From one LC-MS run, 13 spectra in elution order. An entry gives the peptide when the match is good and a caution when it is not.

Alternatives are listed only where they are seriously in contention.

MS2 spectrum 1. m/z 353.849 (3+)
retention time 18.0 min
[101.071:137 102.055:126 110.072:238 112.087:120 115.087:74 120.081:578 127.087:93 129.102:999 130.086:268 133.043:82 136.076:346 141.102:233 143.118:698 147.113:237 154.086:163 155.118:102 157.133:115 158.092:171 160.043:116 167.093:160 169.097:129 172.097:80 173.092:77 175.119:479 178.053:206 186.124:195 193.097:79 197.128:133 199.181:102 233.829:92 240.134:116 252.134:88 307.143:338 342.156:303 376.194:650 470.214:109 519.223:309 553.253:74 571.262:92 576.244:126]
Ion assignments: y1+ +R 175.12 | y4+ +GGS 376.19 | y7+++ +QTI 240.13 | b2+ +FH(+57.02) 342.16 | b3+ +Q 470.21 | b4+ +T 571.26 | y1-NH3+ 158.09 | b4-H2O+ 553.25 | immonium Q 101.07 | immonium H 110.07 | immonium R-NH3 112.09 | immonium F 120.08
First choice: FH(+57.02)QTIGGSR - 40%; alternatively (+57.02)-FHQTIGGSR - 35%
The peaks do not settle the modification site.

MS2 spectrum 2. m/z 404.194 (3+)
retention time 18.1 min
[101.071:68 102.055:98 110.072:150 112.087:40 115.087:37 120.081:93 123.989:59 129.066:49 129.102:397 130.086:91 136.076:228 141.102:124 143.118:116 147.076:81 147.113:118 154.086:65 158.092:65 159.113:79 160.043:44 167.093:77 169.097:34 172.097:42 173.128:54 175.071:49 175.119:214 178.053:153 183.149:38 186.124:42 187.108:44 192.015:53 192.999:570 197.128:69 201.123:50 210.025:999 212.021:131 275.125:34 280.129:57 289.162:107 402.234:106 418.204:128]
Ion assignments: y1+ +R 175.12 | y2+ +N 289.16 | y3+ +E 418.20 | y1-NH3+ 158.09 | immonium E 102.06 | immonium R-NH3 112.09 | immonium Y 136.08
First choice: (+57.02)-EKTYDVENR - 15%; alternatively EK(+57.02)TYDVENR - 10%; alternatively EKTYD(+57.02)VENR - 5%; alternatively E(+57.02)KTYDVENR - 5%
The peaks do not settle the modification site.

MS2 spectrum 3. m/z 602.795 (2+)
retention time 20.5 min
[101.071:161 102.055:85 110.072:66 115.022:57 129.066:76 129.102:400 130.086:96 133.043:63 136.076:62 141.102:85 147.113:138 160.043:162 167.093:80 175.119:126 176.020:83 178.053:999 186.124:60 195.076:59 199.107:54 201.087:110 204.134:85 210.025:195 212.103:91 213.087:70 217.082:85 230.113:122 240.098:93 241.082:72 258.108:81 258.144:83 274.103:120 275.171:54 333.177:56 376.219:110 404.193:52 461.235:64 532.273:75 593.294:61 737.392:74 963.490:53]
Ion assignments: y1+ +K 147.11 | y2+ +E(+57.02) 333.18 | y4+ +GA 461.24 | y5+ +A 532.27 | b2+ +TD 217.08 | b3+ +G 274.10 | y1-H2O+ 129.10 | y1-NH3+ 130.09
First choice: TDGAASAVAGAE(+57.02)K - 40%

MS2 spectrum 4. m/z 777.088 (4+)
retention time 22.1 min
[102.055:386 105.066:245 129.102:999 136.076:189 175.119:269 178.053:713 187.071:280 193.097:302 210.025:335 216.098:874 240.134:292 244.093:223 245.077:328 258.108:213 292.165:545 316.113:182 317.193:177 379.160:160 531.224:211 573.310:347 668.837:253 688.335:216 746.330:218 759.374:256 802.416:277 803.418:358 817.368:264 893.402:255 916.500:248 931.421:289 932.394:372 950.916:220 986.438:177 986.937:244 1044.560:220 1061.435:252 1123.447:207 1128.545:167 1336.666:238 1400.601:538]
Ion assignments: y1+ +R 175.12 | y3+ +AA 317.19 | y5+ +QQ 573.31 | y6+ +D 688.34 | y7+ +A 759.37 | y9+ +GD 931.42 | y13+ 1400.60 | y17++ 893.40 | y18++ +D 950.92 | y19++ +A 986.44 | b8+ 746.33 | b9+ +A 817.37 | b10+ +D 932.39 | b11+ +E 1061.44 | b11++ 531.22 | int(ADG) 244.09 | int(AAD) 258.11 | int(ADE) 316.11 | immonium E 102.06 | y19++ iso1 986.94
First choice: KSGDGETAADEAADGAEKPDQEGDADQQAAR with an M+2 precursor - 90%
Order not fixed by the main ion series: K1-A8, G15-K18, P19-E22, G23-D24

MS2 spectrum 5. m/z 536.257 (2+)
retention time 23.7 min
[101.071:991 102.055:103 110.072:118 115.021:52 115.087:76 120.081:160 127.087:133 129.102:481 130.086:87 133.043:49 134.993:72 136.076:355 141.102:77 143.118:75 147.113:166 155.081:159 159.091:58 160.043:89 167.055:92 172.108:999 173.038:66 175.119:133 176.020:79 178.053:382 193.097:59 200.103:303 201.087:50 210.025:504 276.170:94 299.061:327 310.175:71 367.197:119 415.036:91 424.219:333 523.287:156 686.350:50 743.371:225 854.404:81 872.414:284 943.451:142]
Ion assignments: y1+ +K 147.11 | y2+ +Y 310.18 | y3+ +G 367.20 | y4+ +G 424.22 | y5+ +V 523.29 | y6+ +Y 686.35 | y7+ +G 743.37 | y8+ +E 872.41 | y9+ +A 943.45 | b2+ +(+57.02)-AA 200.10 | y1-H2O+ 129.10 | y1-NH3+ 130.09 | y8-H2O+ 854.40 | a1+ 101.07 | a2+ 172.11 | int(AE) 201.09 | immonium E 102.06 | immonium Y 136.08
First choice: (+57.02)-AAEGYVGGYK - 85%
Order not fixed by the main ion series: none

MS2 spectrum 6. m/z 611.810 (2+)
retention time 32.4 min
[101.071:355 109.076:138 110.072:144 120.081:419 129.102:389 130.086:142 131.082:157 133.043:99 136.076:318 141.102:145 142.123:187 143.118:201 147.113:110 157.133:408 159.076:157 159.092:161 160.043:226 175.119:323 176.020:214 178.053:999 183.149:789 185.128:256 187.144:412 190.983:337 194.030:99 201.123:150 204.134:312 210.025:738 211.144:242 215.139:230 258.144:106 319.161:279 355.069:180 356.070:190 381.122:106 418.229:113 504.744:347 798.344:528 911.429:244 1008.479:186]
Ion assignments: y1+ +K 147.11 | y2+ +D(+57.02) 319.16 | y3+ +V 418.23 | y6+ +GC(+57.02)Y 798.34 | y7+ +L 911.43 | y8+ +P 1008.48 | y8++ 504.74 | b2+ +LT 215.14 | y1-H2O+ 129.10 | y1-NH3+ 130.09 | a2+ 187.14 | int(GC(+57.02)Y) 381.12 | immonium C(cam) 133.04 | immonium Y 136.08
First choice: LTPLGC(+57.02)YVD(+57.02)K - 75%

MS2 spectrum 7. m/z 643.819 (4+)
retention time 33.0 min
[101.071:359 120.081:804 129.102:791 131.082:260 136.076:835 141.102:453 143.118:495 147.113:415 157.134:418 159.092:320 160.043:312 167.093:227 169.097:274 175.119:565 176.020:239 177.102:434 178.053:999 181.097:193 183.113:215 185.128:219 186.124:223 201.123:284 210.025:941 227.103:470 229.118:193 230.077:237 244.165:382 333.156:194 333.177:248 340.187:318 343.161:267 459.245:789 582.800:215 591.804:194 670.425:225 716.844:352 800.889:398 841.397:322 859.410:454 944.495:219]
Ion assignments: y1+ +R 175.12 | y12++ 716.84 | y14++ +PA 800.89 | b8+ 859.41 | b8-H2O+ 841.40 | immonium Q 101.07 | immonium F 120.08 | immonium W 159.09
First choice: WRPSTSGSLPASQGLSH(+57.02)EDTVFR - 30%

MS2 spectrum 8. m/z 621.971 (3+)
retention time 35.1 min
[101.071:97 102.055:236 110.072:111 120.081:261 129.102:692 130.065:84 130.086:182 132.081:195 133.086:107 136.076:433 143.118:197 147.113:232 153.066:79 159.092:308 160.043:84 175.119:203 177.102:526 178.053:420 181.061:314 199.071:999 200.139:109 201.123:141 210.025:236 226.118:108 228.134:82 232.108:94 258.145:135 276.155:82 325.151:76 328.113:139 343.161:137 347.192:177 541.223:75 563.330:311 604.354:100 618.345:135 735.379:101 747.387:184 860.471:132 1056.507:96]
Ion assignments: y1+ +R 175.12 | y4+ +PYK 563.33 | y6+ +GD 735.38 | y9+ +GTY 1056.51 | a1+ 177.10 | immonium F 120.08 | immonium Y 136.08
First choice: (+57.02)-FNNYVLGTYGDPYKR - 35%

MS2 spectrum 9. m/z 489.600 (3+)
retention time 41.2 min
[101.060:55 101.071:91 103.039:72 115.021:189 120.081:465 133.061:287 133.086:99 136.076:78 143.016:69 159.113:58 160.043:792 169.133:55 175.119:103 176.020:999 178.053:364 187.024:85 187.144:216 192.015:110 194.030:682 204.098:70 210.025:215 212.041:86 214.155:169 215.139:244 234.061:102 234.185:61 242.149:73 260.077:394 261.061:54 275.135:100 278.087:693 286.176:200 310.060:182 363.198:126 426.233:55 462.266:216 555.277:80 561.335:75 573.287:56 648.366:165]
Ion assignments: y1+ +R 175.12 | y3+ +TS 363.20 | y4+ +V 462.27 | y5+ +V 561.34 | y6+ +S 648.37 | b2+ +(+57.02)-AL 242.15 | b5+ +TTE 573.29 | b4-H2O+ 426.23 | b5-H2O+ 555.28 | a1+ 101.07 | a2+ 214.16 | int(SVV) 286.18 | immonium F 120.08
First choice: (+57.02)-ALTTEVFSVVTSR - 70%

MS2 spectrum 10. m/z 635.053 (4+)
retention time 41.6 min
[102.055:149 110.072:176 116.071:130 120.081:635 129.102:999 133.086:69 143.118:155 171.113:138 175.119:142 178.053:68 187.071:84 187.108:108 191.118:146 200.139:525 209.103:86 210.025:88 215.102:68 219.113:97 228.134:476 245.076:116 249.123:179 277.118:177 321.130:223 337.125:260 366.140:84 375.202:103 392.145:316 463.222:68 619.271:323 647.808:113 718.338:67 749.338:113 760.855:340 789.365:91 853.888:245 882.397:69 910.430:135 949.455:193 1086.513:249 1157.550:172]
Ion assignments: y1+ +R 175.12 | y5+ 749.34 | y7+ +SI 949.46 | y8+ +H 1086.51 | y9+ +A 1157.55 | y10++ +H 647.81 | y12++ +PE 760.86 | y14++ +GE 853.89 | y15++ +L 910.43 | b2+ +(+57.02)-VA 228.13 | b3+ +F 375.20 | b5+ +ED 619.27 | b6+ +V 718.34 | a1+ 129.10 | a2+ 200.14 | int(LG-CO) 143.12 | int(LG) 171.11 | int(GE) 187.07 | int(DV-CO) 187.11 | int(AF-CO) 191.12 | int(HA) 209.10 | int(DV) 215.10 | int(AF) 219.11 | int(ED) 245.08 | int(FE-CO) 249.12 | int(FE) 277.12 | int(FED) 392.15 | immonium E 102.06 | immonium H 110.07 | immonium F 120.08
First choice: (+57.02)-VAFEDVLGEPEHAHSIDC(+57.02)LWR - 60%

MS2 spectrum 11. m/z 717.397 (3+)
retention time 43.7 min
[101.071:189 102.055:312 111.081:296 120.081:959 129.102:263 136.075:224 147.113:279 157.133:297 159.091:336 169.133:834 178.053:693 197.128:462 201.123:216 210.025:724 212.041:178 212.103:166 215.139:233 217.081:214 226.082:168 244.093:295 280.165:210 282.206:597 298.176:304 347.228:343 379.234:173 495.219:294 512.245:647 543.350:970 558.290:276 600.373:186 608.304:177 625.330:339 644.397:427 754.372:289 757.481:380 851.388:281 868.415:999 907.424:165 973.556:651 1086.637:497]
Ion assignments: nothing assigned
First choice: no reliable match

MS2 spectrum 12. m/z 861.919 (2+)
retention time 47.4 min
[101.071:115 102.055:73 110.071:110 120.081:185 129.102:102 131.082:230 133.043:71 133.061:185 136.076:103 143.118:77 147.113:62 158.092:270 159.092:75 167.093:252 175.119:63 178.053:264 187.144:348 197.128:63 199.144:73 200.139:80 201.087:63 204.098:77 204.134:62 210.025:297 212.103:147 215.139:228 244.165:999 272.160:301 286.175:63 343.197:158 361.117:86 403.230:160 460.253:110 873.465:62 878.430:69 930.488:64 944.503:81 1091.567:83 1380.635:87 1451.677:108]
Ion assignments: y1+ +K 147.11 | y4+ +NAA 403.23 | y8+ 873.47 | y9+ +A 944.50 | y10+ +F 1091.57 | y12+ +EC(+57.02) 1380.64 | y13+ +A 1451.68 | b2+ +(+57.02)-TI 272.16 | b3+ +A 343.20 | y1-H2O+ 129.10 | y2-H2O+ 200.14 | a1+ 131.08 | a2+ 244.17 | int(AE) 201.09 | int(AEC(+57.02)) 361.12 | immonium E 102.06 | immonium F 120.08 | immonium C(cam) 133.04
First choice: (+57.02)-TIAEC(+57.02)FADELINAAK - 55%

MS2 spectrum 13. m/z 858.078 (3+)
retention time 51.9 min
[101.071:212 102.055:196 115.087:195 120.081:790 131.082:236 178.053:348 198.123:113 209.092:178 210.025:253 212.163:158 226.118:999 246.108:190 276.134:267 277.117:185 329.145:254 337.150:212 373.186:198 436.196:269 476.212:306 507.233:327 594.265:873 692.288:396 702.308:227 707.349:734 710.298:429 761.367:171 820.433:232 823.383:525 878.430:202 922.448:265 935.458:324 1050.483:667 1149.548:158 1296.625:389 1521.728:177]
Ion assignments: y3+ +TC(+57.02)R 436.20 | y4+ +A 507.23 | y5+ +S 594.27 | y6+ +I 707.35 | y7+ +I 820.43 | y8+ +D 935.46 | y9+ +D 1050.48 | y10+ +V 1149.55 | y11+ +F 1296.63 | y13+ +PQ 1521.73 | y13++ 761.37 | b2+ +(+57.02)-TS 246.11 | b6+ 710.30 | b7+ +L 823.38 | b8+ +V 922.45 | b3-H2O+ 329.15 | b4-H2O+ 476.21 | b6-H2O+ 692.29 | a1+ 131.08 | int(PQ-CO) 198.12 | int(PQ) 226.12 | int(QF) 276.13 | int(PQF) 373.19 | int(PQFVDD) 702.31 | immonium Q 101.07 | immonium E 102.06 | immonium F 120.08
First choice: (+57.02)-TSTFSELVEPQFVDDIISATC(+57.02)R - 70%

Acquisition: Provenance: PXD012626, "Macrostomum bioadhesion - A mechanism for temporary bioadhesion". Material from Macrostomum lignano was analysed. For digestion, trypsin was used. Spectra were acquired by HCD fragmentation; the instrument was Q Exactive.